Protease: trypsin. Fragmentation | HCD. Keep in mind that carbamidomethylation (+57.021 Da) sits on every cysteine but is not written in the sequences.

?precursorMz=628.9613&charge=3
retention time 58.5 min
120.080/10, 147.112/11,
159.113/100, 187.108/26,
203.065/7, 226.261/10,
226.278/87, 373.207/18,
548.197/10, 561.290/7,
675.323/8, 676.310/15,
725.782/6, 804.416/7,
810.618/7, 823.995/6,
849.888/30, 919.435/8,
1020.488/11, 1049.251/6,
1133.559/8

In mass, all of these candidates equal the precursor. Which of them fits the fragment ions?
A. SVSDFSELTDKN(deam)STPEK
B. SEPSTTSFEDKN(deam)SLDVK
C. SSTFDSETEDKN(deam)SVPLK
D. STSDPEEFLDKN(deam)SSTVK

Selected: A, SVSDFSELTDKN(deam)STPEK.

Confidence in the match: 0.98
What each peak is:
120.080,F immonium
147.112,y(1)
159.113,a(2)
187.108,b(2)
203.065,SD internal
373.207,y(3)
561.290,y(5)
675.323,y(12) 2+
676.310,y(6)
804.416,y(7)
849.888,y(15) 2+
919.435,y(8)
1020.488,y(9)
1133.559,y(10)